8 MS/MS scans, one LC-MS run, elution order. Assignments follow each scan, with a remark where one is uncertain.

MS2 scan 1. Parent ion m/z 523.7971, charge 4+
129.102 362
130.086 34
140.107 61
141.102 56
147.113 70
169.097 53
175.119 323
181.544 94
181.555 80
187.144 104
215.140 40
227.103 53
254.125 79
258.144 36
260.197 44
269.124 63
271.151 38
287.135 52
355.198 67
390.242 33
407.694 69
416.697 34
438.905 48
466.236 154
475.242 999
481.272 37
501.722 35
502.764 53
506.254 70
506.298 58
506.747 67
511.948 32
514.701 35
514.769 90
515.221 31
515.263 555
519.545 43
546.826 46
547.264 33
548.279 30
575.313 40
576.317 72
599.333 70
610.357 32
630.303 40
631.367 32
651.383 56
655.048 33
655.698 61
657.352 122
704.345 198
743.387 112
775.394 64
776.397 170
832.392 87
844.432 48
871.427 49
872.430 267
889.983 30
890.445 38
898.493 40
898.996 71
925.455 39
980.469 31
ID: KPAPEKKPAEKK(+56.03)PTTEEK
Reliability: very weak, 20%
Runners-up: KPAPEKKPAEK(+56.03)KPTTEEK (very weak, 15%); anything else (moderate, 65%)
Peak labels under the best match:
129.102 362 y1-H2O
130.086 34 y1-NH3
140.107 61 ?
141.102 56 ?
147.113 70 y1
169.097 53 ?
175.119 323 ?
181.544 94 ?
181.555 80 ?
187.144 104 ?
215.140 40 ?
227.103 53 ?
254.125 79 ?
258.144 36 y2-H2O
260.197 44 ?
269.124 63 ?
271.151 38 ?
287.135 52 ?
355.198 67 ?
390.242 33 b7²⁺
407.694 69 ?
416.697 34 ?
438.905 48 ?
466.236 154 ?
475.242 999 ?
481.272 37 y12³⁺
501.722 35 ?
502.764 53 ?
506.254 70 ?
506.298 58 ?
506.747 67 ?
511.948 32 ?
514.701 35 ?
514.769 90 ?
515.221 31 ?
515.263 555 ?
519.545 43 p-NH3⁴⁺
546.826 46 ?
547.264 33 ?
548.279 30 ?
575.313 40 ?
576.317 72 ?
599.333 70 y15³⁺
610.357 32 ?
630.303 40 ?
631.367 32 ?
651.383 56 b6
655.048 33 ?
655.698 61 ?
657.352 122 y11²⁺
704.345 198 y6
743.387 112 ?
775.394 64 ?
776.397 170 ?
832.392 87 ?
844.432 48 ?
871.427 49 ?
872.430 267 ?
889.983 30 y15-NH3²⁺
890.445 38 ?
898.493 40 y15²⁺
898.996 71 y15²⁺ M+1
925.455 39 ?
980.469 31 ?

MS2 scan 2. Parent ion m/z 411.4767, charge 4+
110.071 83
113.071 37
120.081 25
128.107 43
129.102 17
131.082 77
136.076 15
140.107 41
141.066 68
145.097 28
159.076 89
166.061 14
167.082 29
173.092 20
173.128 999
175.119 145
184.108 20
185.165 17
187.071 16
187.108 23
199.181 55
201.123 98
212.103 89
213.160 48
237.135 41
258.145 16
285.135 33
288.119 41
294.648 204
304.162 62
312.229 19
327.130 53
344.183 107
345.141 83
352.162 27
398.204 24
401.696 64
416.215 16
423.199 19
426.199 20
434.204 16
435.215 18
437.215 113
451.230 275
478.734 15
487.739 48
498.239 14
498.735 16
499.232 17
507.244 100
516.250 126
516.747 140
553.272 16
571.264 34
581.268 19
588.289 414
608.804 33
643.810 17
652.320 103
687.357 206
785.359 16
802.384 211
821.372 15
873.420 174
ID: LLLSK(+56.03)GHSC(+57.02)YRPR
Reliability: weak, 40%
Runners-up: anything else (weak, 60%)
Peak labels:
110.071 83 H immonium
113.071 37 ?
120.081 25 ?
128.107 43 ?
129.102 17 ?
131.082 77 ?
136.076 15 Y immonium
140.107 41 ?
141.066 68 ?
145.097 28 ?
159.076 89 ?
166.061 14 ?
167.082 29 ?
173.092 20 ?
173.128 999 ?
175.119 145 y1
184.108 20 ?
185.165 17 ?
187.071 16 ?
187.108 23 ?
199.181 55 a2
201.123 98 ?
212.103 89 ?
213.160 48 ?
237.135 41 ?
258.145 16 ?
285.135 33 ?
288.119 41 ?
294.648 204 ?
304.162 62 ?
312.229 19 ?
327.130 53 ?
344.183 107 ?
345.141 83 ?
352.162 27 ?
398.204 24 ?
401.696 64 ?
416.215 16 ?
423.199 19 ?
426.199 20 ?
434.204 16 ?
435.215 18 y10³⁺
437.215 113 ?
451.230 275 ?
478.734 15 ?
487.739 48 ?
498.239 14 ?
498.735 16 ?
499.232 17 ?
507.244 100 ?
516.250 126 ?
516.747 140 y8²⁺
553.272 16 ?
571.264 34 ?
581.268 19 ?
588.289 414 ?
608.804 33 y9²⁺
643.810 17 y10-NH3²⁺
652.320 103 y10²⁺
687.357 206 ?
785.359 16 ?
802.384 211 ?
821.372 15 y6-NH3
873.420 174 ?

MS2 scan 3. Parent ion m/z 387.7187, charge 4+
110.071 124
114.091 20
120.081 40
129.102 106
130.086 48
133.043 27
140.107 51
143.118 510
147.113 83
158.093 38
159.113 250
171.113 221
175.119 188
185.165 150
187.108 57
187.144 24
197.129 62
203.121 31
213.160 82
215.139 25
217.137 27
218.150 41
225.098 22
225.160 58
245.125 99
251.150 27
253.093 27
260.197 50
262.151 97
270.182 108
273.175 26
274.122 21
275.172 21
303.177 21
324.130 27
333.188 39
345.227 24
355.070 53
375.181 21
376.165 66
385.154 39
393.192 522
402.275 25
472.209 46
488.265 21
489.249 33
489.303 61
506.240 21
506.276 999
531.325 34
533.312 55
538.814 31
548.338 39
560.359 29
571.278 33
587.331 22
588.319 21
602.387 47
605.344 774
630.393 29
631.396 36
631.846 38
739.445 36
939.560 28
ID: VSVADHSLHLSK(+56.03)AK
Reliability: weak, 40%
Runners-up: anything else (weak, 60%)
Peak labels:
110.071 124 H immonium
114.091 20 ?
120.081 40 ?
129.102 106 y1-H2O
130.086 48 y1-NH3
133.043 27 ?
140.107 51 ?
143.118 510 ?
147.113 83 y1
158.093 38 ?
159.113 250 a2
171.113 221 ?
175.119 188 ?
185.165 150 ?
187.108 57 b2
187.144 24 ?
197.129 62 ?
203.121 31 ?
213.160 82 ?
215.139 25 ?
217.137 27 ?
218.150 41 y2
225.098 22 ?
225.160 58 ?
245.125 99 ?
251.150 27 ?
253.093 27 ?
260.197 50 ?
262.151 97 ?
270.182 108 ?
273.175 26 ?
274.122 21 ?
275.172 21 ?
303.177 21 ?
324.130 27 ?
333.188 39 ?
345.227 24 ?
355.070 53 ?
375.181 21 ?
376.165 66 ?
385.154 39 ?
393.192 522 ?
402.275 25 y3
472.209 46 ?
488.265 21 ?
489.249 33 ?
489.303 61 y4
506.240 21 ?
506.276 999 ?
531.325 34 ?
533.312 55 ?
538.814 31 y9²⁺
548.338 39 ?
560.359 29 ?
571.278 33 ?
587.331 22 ?
588.319 21 ?
602.387 47 y5
605.344 774 ?
630.393 29 ?
631.396 36 ?
631.846 38 y11²⁺
739.445 36 y6
939.560 28 y8

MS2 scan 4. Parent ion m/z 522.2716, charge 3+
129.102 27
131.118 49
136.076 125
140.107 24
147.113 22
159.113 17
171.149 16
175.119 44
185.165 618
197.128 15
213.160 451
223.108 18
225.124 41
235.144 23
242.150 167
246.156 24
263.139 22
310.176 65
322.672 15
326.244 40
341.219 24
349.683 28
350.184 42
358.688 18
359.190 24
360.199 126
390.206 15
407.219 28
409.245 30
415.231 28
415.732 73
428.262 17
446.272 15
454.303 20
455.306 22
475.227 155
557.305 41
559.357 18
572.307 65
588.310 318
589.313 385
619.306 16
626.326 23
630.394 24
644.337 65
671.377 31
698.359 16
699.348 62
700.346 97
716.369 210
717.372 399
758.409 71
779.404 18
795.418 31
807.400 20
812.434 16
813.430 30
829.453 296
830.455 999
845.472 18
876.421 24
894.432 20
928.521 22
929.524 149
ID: SRK(+56.03)ESYSVYVYK
Reliability: weak, 40%
Runners-up: anything else (weak, 60%)
Peak labels:
129.102 27 y1-H2O
131.118 49 ?
136.076 125 Y immonium
140.107 24 ?
147.113 22 y1
159.113 17 ?
171.149 16 ?
175.119 44 ?
185.165 618 ?
197.128 15 ?
213.160 451 ?
223.108 18 ?
225.124 41 ?
235.144 23 ?
242.150 167 ?
246.156 24 ?
263.139 22 ?
310.176 65 y2
322.672 15 b5²⁺
326.244 40 ?
341.219 24 ?
349.683 28 ?
350.184 42 ?
358.688 18 ?
359.190 24 ?
360.199 126 ?
390.206 15 ?
407.219 28 ?
409.245 30 y3
415.231 28 ?
415.732 73 ?
428.262 17 b3
446.272 15 ?
454.303 20 ?
455.306 22 ?
475.227 155 ?
557.305 41 b4
559.357 18 ?
572.307 65 y4
588.310 318 ?
589.313 385 ?
619.306 16 ?
626.326 23 b5-H2O
630.394 24 ?
644.337 65 b5
671.377 31 y5
698.359 16 ?
699.348 62 ?
700.346 97 ?
716.369 210 ?
717.372 399 ?
758.409 71 y6
779.404 18 a6
795.418 31 ?
807.400 20 b6
812.434 16 ?
813.430 30 ?
829.453 296 ?
830.455 999 ?
845.472 18 ?
876.421 24 b7-H2O
894.432 20 b7
928.521 22 ?
929.524 149 ?

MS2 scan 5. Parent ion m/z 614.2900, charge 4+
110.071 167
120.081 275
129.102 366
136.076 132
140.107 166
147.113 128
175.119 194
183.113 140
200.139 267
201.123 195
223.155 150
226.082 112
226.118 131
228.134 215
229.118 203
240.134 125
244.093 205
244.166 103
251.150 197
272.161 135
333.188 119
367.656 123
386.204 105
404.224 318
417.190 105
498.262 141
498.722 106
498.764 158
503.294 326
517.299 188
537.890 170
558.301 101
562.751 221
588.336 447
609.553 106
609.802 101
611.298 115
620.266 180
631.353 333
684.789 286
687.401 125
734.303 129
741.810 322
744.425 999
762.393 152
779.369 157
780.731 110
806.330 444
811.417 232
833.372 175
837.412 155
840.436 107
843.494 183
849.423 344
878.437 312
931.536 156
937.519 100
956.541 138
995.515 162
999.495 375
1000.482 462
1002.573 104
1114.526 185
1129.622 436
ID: HIDC(+57.02)AHVYQN(+0.98)ENEVGVAIQEK
Reliability: strong, 95%
Runners-up: none
Precursor error: +1.1 ppm
Peak labels:
110.071 167 H immonium
120.081 275 ?
129.102 366 y1-H2O
136.076 132 Y immonium
140.107 166 ?
147.113 128 y1
175.119 194 ?
183.113 140 ?
200.139 267 ?
201.123 195 ?
223.155 150 a2
226.082 112 ?
226.118 131 ?
228.134 215 internal-GVA
229.118 203 ?
240.134 125 ?
244.093 205 ?
244.166 103 ?
251.150 197 b2
272.161 135 ?
333.188 119 ?
367.656 123 b6²⁺
386.204 105 y3-H2O
404.224 318 ?
417.190 105 b7²⁺
498.262 141 ?
498.722 106 b8²⁺
498.764 158 ?
503.294 326 ?
517.299 188 y4
537.890 170 b13³⁺
558.301 101 ?
562.751 221 b9²⁺
588.336 447 y5
609.553 106 ?
609.802 101 ?
611.298 115 ?
620.266 180 b10²⁺
631.353 333 ?
684.789 286 b11²⁺
687.401 125 y6
734.303 129 b6
741.810 322 b12²⁺
744.425 999 y7
762.393 152 ?
779.369 157 ?
780.731 110 ?
806.330 444 b13²⁺
811.417 232 ?
833.372 175 b7
837.412 155 ?
840.436 107 ?
843.494 183 y8
849.423 344 ?
878.437 312 ?
931.536 156 ?
937.519 100 ?
956.541 138 ?
995.515 162 ?
999.495 375 ?
1000.482 462 ?
1002.573 104 ?
1114.526 185 ?
1129.622 436 ?

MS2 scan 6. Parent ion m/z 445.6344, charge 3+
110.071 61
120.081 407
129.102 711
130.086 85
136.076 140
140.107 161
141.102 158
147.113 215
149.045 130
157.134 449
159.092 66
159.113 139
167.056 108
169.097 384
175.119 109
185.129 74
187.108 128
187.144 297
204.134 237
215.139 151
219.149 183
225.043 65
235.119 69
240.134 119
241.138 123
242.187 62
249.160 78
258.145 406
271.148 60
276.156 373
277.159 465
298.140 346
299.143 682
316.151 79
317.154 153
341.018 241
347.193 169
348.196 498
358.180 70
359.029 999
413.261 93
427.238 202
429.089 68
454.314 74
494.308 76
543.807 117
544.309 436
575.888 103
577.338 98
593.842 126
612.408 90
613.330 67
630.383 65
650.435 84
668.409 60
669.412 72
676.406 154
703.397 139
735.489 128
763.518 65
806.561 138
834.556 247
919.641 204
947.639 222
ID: AIK(+56.03)LRPIAVIKG
Reliability: very weak, 30%
Runners-up: anything else (moderate, 70%)
Peak labels:
110.071 61 ?
120.081 407 ?
129.102 711 ?
130.086 85 ?
136.076 140 ?
140.107 161 ?
141.102 158 ?
147.113 215 ?
149.045 130 ?
157.134 449 a2
159.092 66 ?
159.113 139 y3²⁺
167.056 108 ?
169.097 384 ?
175.119 109 ?
185.129 74 b2
187.108 128 y2-NH3
187.144 297 ?
204.134 237 y2
215.139 151 ?
219.149 183 ?
225.043 65 ?
235.119 69 ?
240.134 119 ?
241.138 123 ?
242.187 62 ?
249.160 78 ?
258.145 406 ?
271.148 60 ?
276.156 373 ?
277.159 465 ?
298.140 346 ?
299.143 682 ?
316.151 79 ?
317.154 153 ?
341.018 241 ?
347.193 169 ?
348.196 498 ?
358.180 70 ?
359.029 999 ?
413.261 93 ?
427.238 202 ?
429.089 68 ?
454.314 74 ?
494.308 76 ?
543.807 117 ?
544.309 436 ?
575.888 103 y10²⁺
577.338 98 ?
593.842 126 ?
612.408 90 ?
613.330 67 ?
630.383 65 ?
650.435 84 ?
668.409 60 ?
669.412 72 ?
676.406 154 ?
703.397 139 ?
735.489 128 b6
763.518 65 ?
806.561 138 ?
834.556 247 ?
919.641 204 ?
947.639 222 ?

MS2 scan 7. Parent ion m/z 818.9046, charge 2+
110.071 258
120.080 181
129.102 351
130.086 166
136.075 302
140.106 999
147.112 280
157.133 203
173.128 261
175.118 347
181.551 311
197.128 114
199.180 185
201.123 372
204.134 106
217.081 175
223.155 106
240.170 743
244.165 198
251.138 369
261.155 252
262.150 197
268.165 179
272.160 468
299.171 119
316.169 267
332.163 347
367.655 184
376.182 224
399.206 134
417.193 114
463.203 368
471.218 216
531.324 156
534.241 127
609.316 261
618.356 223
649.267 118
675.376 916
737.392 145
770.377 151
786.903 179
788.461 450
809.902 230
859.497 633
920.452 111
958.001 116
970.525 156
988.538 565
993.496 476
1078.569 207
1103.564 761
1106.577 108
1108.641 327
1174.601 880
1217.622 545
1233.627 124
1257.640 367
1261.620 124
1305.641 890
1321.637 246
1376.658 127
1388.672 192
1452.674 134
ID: K(+56.03)M(+15.99)MADEALGSGLVSR
Reliability: weak, 45%
Runners-up: (+56.03)-KM(+15.99)MADEALGSGLVSR (very weak, 30%); K(+56.03)MM(+15.99)ADEALGSGLVSR (very weak, 15%)
Peak labels under the best match:
110.071 258 ?
120.080 181 ?
129.102 351 ?
130.086 166 ?
136.075 302 ?
140.106 999 ?
147.112 280 ?
157.133 203 a1
173.128 261 ?
175.118 347 y1
181.551 311 ?
197.128 114 ?
199.180 185 ?
201.123 372 ?
204.134 106 ?
217.081 175 ?
223.155 106 ?
240.170 743 ?
244.165 198 ?
251.138 369 ?
261.155 252 ?
262.150 197 y2
268.165 179 b2-CH4SO
272.160 468 ?
299.171 119 ?
316.169 267 ?
332.163 347 b2
367.655 184 ?
376.182 224 ?
399.206 134 b3-CH4SO
417.193 114 ?
463.203 368 b3
471.218 216 ?
531.324 156 y5
534.241 127 b4
609.316 261 ?
618.356 223 y6
649.267 118 b5
675.376 916 y7
737.392 145 ?
770.377 151 ?
786.903 179 p-CH4SO²⁺
788.461 450 y8
809.902 230 p-H2O²⁺
859.497 633 y9
920.452 111 ?
958.001 116 ?
970.525 156 y10-H2O
988.538 565 y10
993.496 476 ?
1078.569 207 ?
1103.564 761 y11
1106.577 108 ?
1108.641 327 ?
1174.601 880 y12
1217.622 545 ?
1233.627 124 ?
1257.640 367 ?
1261.620 124 ?
1305.641 890 y13
1321.637 246 ?
1376.658 127 ?
1388.672 192 y14-CH4SO
1452.674 134 y14

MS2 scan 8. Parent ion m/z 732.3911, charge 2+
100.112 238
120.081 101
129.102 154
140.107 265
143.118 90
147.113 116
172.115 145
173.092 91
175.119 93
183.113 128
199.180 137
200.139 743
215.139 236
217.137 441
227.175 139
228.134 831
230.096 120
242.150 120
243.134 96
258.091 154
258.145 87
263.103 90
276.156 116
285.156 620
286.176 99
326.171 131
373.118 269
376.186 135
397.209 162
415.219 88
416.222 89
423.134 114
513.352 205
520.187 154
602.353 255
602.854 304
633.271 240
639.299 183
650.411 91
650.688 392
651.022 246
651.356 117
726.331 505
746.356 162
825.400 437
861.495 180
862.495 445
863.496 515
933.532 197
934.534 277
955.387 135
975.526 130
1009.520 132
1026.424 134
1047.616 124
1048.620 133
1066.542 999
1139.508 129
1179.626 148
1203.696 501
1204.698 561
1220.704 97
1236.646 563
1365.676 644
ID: NLGIGK(+56.03)VSSFEEK
Reliability: strong, 90%
Runners-up: none
Precursor error: +0.6 ppm
Peak labels:
100.112 238 ?
120.081 101 F immonium
129.102 154 y1-H2O
140.107 265 ?
143.118 90 ?
147.113 116 y1
172.115 145 ?
173.092 91 ?
175.119 93 ?
183.113 128 ?
199.180 137 ?
200.139 743 a2
215.139 236 ?
217.137 441 ?
227.175 139 ?
228.134 831 b2
230.096 120 ?
242.150 120 ?
243.134 96 ?
258.091 154 ?
258.145 87 y2-H2O
263.103 90 ?
276.156 116 y2
285.156 620 b3
286.176 99 ?
326.171 131 ?
373.118 269 ?
376.186 135 ?
397.209 162 ?
415.219 88 ?
416.222 89 ?
423.134 114 ?
513.352 205 ?
520.187 154 ?
602.353 255 ?
602.854 304 ?
633.271 240 ?
639.299 183 y5
650.411 91 ?
650.688 392 ?
651.022 246 ?
651.356 117 ?
726.331 505 y6
746.356 162 ?
825.400 437 y7
861.495 180 ?
862.495 445 ?
863.496 515 ?
933.532 197 ?
934.534 277 ?
955.387 135 ?
975.526 130 ?
1009.520 132 y8
1026.424 134 ?
1047.616 124 ?
1048.620 133 ?
1066.542 999 y9
1139.508 129 ?
1179.626 148 y10
1203.696 501 ?
1204.698 561 ?
1220.704 97 ?
1236.646 563 y11
1365.676 644 ?

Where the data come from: Organisms in this study: Escherichia coli and Homo sapiens. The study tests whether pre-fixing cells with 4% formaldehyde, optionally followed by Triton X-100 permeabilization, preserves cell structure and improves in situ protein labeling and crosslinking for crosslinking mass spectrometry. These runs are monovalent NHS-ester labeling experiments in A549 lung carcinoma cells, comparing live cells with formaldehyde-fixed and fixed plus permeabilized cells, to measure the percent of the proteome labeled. The sample: strain: A549; material: cells; treatment: no fixation; dose: 1 mM labeling reagent; time: 30 min labeling; medium: Ham's F-12K with 10% FBS. The proteins had been digested by trypsin. How were the spectra acquired? On Orbitrap Eclipse, using HCD.